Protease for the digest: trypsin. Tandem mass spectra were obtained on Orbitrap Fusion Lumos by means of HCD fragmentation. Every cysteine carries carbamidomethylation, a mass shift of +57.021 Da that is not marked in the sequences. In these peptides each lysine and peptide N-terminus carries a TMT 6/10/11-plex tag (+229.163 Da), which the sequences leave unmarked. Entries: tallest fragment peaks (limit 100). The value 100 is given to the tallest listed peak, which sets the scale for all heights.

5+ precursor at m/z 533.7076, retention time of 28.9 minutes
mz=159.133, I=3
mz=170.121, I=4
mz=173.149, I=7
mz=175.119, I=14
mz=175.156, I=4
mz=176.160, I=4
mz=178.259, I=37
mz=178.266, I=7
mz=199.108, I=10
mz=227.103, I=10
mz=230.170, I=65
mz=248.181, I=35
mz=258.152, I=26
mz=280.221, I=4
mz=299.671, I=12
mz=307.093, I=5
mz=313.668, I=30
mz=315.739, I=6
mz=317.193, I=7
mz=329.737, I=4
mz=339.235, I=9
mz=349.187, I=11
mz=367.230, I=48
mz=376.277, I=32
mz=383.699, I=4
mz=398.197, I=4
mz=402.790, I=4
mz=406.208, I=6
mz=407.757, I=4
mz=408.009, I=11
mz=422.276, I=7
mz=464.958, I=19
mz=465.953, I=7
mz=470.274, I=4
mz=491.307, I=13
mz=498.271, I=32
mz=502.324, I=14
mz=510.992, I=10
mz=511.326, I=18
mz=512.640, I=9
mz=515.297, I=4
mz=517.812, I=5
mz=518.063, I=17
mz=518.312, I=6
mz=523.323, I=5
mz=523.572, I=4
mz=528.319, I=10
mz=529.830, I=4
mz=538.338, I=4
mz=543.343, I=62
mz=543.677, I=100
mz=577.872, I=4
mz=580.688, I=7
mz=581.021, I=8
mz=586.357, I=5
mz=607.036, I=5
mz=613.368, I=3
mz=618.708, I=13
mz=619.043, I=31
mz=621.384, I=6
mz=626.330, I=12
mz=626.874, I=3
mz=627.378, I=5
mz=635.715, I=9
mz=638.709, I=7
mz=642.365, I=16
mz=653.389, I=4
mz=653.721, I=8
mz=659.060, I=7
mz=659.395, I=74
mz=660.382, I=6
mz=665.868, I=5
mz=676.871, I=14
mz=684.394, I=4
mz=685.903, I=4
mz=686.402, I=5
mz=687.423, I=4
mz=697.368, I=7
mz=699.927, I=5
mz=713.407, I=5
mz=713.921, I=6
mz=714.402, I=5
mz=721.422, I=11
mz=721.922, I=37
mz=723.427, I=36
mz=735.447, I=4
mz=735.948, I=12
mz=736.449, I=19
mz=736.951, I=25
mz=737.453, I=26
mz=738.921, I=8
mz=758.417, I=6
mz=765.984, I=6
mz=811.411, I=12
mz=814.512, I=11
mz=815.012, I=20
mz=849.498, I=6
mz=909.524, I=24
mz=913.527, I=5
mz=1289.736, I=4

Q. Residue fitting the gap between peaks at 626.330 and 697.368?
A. Spacing 71.038 -> alanine (A), residue mass 71.037.

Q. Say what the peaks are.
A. y1 (376.277), y2 (491.307), y7++ (765.984), y7+++ (510.992), y8++ (814.512), y8+++ (543.343), y9+++ (586.357), y10+++ (618.708), b1 (367.230), b2 (498.271), b3 (626.330), b3++ (313.668), b4 (697.368), b4++ (349.187), b5 (811.411), b5++ (406.208), a1 (339.235), a2 (470.274), whole tag (230.170), y7+++ 13C (511.326), y8+++ 13C (543.677), y8++ 13C (815.012)

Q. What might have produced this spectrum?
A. HMQANPEPPKKNNDK, 99%

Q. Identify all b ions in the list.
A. b1, b2, b3, b4 and b5.

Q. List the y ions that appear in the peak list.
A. y1, y2, y7, y8, y9 and y10.